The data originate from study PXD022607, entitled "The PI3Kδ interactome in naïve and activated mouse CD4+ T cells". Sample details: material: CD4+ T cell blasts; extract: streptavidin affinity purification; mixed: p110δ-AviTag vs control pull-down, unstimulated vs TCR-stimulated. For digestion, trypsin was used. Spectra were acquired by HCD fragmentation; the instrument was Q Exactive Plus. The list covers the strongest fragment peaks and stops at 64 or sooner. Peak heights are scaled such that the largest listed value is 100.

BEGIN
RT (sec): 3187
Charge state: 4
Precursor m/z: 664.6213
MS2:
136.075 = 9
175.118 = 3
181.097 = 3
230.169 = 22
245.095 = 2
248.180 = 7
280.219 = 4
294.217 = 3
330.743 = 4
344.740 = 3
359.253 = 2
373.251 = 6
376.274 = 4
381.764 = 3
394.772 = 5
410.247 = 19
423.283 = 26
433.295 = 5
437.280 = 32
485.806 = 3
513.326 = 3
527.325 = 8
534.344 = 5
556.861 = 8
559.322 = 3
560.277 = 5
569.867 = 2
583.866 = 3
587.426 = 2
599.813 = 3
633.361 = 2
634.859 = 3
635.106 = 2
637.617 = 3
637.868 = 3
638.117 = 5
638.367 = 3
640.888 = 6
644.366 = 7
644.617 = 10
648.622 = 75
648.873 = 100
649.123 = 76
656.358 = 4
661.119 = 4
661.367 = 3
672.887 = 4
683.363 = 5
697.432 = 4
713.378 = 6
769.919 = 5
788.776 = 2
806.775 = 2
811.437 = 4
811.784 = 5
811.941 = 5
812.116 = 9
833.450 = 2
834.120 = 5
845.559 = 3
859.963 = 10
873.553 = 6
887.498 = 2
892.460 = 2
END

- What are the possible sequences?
  [TMT6plex]-K[TMT6plex]TGQPM[Oxidation]INLYTDRETGK[TMT6plex] [0.99]

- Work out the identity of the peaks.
  376.274 (y1), 433.295 (y2), 534.344 (y3), 410.247 (y5^2+), 599.813 (y8^2+), 656.358 (y9^2+), 713.378 (y10^2+), 769.919 (y11^2+), 587.426 (b1), 294.217 (b1^2+), 344.740 (b2^2+), 373.251 (b3^2+), 873.553 (b4), 437.280 (b4^2+), 485.806 (b5^2+), 559.322 (b6^2+), 672.887 (b8^2+), 845.559 (a4), 648.622 (p-64^4+), 136.075 (Y immonium), 230.169 (tag ion), 648.873 (p-64^4+ isotope), 649.123 (p-64^4+ 2nd isotope)

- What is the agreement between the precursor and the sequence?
  The expected m/z is 664.6240, making the error -4.1 ppm.

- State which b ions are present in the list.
  b1, b2, b3, b4, b5, b6 and b8.

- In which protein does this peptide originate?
  RNA-binding protein FUS (Fus, P56959), residues 309 to 325 (shared; other genes: 2).

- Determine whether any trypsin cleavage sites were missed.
  The missed-cleavage count is 2, with no cut after K1 and R13.